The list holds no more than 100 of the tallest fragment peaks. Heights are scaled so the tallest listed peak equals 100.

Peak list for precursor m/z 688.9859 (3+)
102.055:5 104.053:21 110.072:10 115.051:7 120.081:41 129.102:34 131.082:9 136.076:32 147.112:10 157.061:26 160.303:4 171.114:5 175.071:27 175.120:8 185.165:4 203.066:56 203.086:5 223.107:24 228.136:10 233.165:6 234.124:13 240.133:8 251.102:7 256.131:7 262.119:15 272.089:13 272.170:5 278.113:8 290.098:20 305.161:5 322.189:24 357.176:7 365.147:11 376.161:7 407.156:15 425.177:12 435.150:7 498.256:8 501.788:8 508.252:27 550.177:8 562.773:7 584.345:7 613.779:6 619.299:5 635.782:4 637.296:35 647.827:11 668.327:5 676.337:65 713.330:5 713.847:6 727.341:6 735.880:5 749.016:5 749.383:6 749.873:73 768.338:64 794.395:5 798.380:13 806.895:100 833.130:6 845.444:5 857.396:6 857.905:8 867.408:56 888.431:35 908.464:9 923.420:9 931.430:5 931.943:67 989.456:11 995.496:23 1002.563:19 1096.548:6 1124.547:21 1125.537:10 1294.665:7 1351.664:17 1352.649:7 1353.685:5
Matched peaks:
102.055	imm(E)
104.053	imm(M)
115.051	internal-GG
120.081	imm(F)
136.076	imm(Y)
171.114	internal-GL
175.071	a2
175.120	y1
203.066	b2
223.107	internal-SY-CO
228.136	internal-GGL
234.124	internal-NF-CO
251.102	internal-SY
262.119	internal-NF
272.089	b3-H2O
278.113	internal-YN
290.098	b3
305.161	y2-NH3
322.189	y2
357.176	internal-GGLE
365.147	internal-SYN
376.161	y6-NH3²⁺
435.150	b4-H2O
498.256	y8²⁺
508.252	y4
550.177	b5-NH3
562.773	y9²⁺
637.296	y5
647.827	y11²⁺
676.337	y12²⁺
749.873	y13²⁺
768.338	y6
798.380	y14-NH3²⁺
806.895	y14²⁺
867.408	y7
888.431	y15²⁺
923.420	y16-NH3²⁺
931.943	y16²⁺
989.456	y17²⁺
995.496	y8
1124.547	y9
1294.665	y11
1351.664	y12
Top hit: SDSYNFGGLEKVMEGEFR (very high, 99%)
Mods: none
Elemental formula: C90H133N23O31S
Share of listed intensity explained: 77%
Observed mass: 2063.936 Da

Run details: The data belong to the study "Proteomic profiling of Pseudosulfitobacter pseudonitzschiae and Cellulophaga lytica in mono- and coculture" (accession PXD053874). The study covers Cellulophaga lytica and Pseudosulfitobacter pseudonitzschiae. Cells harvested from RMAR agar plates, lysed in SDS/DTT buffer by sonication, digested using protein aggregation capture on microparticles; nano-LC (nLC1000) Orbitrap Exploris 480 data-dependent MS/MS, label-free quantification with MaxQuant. Recorded for this sample: material: cells from agar colonies; medium: RMAR agar (1.2% agar). The protease used was trypsin. Instrument: Orbitrap Exploris 480, HCD.